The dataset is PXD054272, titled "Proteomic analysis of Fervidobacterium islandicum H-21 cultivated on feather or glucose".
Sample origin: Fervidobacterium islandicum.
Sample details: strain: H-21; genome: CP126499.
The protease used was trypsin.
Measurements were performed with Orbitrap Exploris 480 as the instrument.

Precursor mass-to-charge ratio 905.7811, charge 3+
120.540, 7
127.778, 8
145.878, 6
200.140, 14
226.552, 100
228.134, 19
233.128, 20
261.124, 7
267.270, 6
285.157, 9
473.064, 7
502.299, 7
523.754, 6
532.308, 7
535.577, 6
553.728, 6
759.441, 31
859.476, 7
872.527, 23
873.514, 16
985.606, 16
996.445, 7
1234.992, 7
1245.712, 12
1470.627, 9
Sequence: NIGYTFAGGDGSESNPYLIGTVNQLK (0.90)
Mods: none; Elemental formula: C120H183N31O41; Monoisotopic mass: 2714.3188 Da; Mass error: +1.0 ppm; Backbone bonds with an ion: 8 of 25; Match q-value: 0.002; Source protein: GLUG domain-containing protein (NA23_10010, A0AAI8GDW1); Residues: 408-433; Neutral mass: 2714.321 Da; Residues the ladder does not order: N1-I2, Y4-D10, G11-N15, P16-Y17, G20-V22, N23-K26
Marked peaks:
120.540, 7 = unassigned
127.778, 8 = unassigned
145.878, 6 = unassigned
200.140, 14 = a2
226.552, 100 = unassigned
228.134, 19 = b2
233.128, 20 = int PY-CO
261.124, 7 = int PY
267.270, 6 = unassigned
285.157, 9 = b3
473.064, 7 = unassigned
502.299, 7 = y4
523.754, 6 = unassigned
532.308, 7 = unassigned
535.577, 6 = unassigned
553.728, 6 = unassigned
759.441, 31 = y7
859.476, 7 = unassigned
872.527, 23 = y8
873.514, 16 = unassigned
985.606, 16 = y9
996.445, 7 = b10
1234.992, 7 = unassigned
1245.712, 12 = y11
1470.627, 9 = b15